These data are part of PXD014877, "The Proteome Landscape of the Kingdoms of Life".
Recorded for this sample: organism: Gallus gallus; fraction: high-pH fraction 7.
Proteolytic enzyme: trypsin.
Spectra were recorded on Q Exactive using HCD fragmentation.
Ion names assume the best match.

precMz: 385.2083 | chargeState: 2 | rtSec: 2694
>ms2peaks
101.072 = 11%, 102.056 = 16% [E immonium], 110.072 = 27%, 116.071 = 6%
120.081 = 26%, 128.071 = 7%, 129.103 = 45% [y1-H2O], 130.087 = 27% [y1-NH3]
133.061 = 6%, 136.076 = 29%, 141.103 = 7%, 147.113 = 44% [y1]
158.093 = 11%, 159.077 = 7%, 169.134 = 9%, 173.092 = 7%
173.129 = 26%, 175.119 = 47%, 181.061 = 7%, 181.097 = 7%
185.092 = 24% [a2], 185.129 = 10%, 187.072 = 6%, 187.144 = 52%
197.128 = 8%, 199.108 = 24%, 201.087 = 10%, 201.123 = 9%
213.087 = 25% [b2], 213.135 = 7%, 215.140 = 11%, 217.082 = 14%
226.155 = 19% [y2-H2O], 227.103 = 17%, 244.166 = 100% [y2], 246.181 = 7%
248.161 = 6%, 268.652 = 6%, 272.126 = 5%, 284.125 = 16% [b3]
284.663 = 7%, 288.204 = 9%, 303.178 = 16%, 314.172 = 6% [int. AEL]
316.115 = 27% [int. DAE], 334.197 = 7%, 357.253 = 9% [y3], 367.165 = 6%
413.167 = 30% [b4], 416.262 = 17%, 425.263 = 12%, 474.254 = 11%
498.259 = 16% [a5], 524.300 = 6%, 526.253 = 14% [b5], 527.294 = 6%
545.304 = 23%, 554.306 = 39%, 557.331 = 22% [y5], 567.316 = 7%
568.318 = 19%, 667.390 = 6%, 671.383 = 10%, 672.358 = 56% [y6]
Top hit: PDAELPK
ID confidence: 99%
Elemental formula: C34H56N8O12 | Calculated monoisotopic mass: 768.4018 Da | Share of listed intensity explained: 44% | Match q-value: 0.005 | Observed mass: 768.402 Da | Residues whose order the peaks leave open: none